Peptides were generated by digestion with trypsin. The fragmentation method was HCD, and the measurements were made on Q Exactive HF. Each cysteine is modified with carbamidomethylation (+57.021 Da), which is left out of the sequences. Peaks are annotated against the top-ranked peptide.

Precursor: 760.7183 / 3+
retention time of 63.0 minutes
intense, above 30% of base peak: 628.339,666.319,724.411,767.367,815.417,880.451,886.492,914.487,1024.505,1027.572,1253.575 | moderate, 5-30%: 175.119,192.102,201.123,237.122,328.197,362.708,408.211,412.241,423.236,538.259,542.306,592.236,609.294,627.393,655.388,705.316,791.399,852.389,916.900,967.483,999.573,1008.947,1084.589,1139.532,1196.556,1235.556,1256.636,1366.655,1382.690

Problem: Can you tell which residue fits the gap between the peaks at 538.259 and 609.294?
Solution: With a residue mass of 71.037, alanine (A) matches the gap of 71.035.

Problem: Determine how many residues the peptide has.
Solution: Length: 22 residues.

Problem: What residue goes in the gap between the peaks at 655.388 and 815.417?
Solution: Between the peaks lies a gap of 160.029, matching cysteine (C) with carbamidomethylation, for which the residue mass is 160.031.

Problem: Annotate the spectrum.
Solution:
| m/z | ion |
|---|---|
| 175.119 | y1 +R |
| 423.236 | y3 +TF |
| 538.259 | y4 +D |
| 609.294 | y5 +A |
| 666.319 | y6 +G |
| 767.367 | y7 +T |
| 880.451 | y8 +L |
| 967.483 | y9 +S |
| 1024.505 | y10 +G |
| 1139.532 | y11 +D |
| 1196.556 | y12 +G |
| 1253.575 | y13 +G |
| 1366.655 | y14 +I |
| 542.306 | b5 |
| 655.388 | b6 +L |
| 328.197 | b6 2+ |
| 815.417 | b7 +C |
| 408.211 | b7 2+ |
| 914.487 | b8 +V |
| 1027.572 | b9 +I |
| 1084.589 | b10 +G |
| 1256.636 | b12 +GD |
| 1235.556 | y13-H2O |
| 1382.690 | b14-H2O |
| 627.393 | a6 |
| 886.492 | a8 |
| 999.573 | a9 |
| 201.123 | internal SL |

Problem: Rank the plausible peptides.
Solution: RGITNLCVIGGDGSLTGADTFR
Reliability: very high, 99%